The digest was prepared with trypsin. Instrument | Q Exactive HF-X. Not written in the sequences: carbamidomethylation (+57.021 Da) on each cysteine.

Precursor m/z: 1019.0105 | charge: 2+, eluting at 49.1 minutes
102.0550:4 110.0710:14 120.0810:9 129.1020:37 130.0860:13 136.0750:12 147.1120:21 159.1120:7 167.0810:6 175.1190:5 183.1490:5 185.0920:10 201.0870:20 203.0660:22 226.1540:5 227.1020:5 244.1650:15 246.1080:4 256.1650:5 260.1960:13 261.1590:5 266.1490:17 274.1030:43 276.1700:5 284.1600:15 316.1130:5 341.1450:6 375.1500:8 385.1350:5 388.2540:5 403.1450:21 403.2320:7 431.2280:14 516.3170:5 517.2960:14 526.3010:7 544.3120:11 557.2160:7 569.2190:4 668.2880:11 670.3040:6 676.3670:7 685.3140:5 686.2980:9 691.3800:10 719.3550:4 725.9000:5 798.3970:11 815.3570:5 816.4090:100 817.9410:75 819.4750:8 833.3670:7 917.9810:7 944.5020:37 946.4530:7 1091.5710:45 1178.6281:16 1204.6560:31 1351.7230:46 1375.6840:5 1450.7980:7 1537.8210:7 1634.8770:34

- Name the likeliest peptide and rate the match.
  SDAEPSVFLFKPSDEQLK (99%)

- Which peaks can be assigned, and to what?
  {"102.0550": "imm(E)", "120.0810": "imm(F)", "129.1020": "y_1-H2O", "130.0860": "y_1-NH3", "147.1120": "y_1", "167.0810": "int PS-H2O", "185.0920": "int PS", "201.0870": "int AE", "203.0660": "b_2", "226.1540": "int KP", "227.1020": "int EP", "246.1080": "a_3", "260.1960": "y_2", "261.1590": "int FL", "266.1490": "int PSV-H2O", "274.1030": "b_3", "276.1700": "int FK", "284.1600": "int PSV", "316.1130": "int DAE", "375.1500": "a_4", "385.1350": "b_4-H2O", "388.2540": "y_3", "403.1450": "b_4", "431.2280": "int PSVF", "517.2960": "y_4", "544.3120": "int PSVFL", "557.2160": "int PSDEQ", "569.2190": "b_6-H2O", "668.2880": "b_7-H2O", "670.3040": "int PSDEQL", "676.3670": "y_11(2+)", "686.2980": "b_7", "691.3800": "int PSVFLF", "719.3550": "y_6", "725.9000": "y_12(2+)", "798.3970": "y_7-H2O", "815.3570": "b_8-H2O", "816.4090": "y_7", "817.9410": "y_14(2+)", "833.3670": "b_8", "917.9810": "y_16(2+)", "944.5020": "y_8", "946.4530": "b_9", "1091.5710": "y_9", "1204.6560": "y_10", "1351.7230": "y_11", "1450.7980": "y_12", "1537.8210": "y_13", "1634.8770": "y_14"}

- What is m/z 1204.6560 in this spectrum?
  The signal at m/z 1204.6560 corresponds to y_10, namely the last 10 residues (LFKPSDEQLK), charge 1+.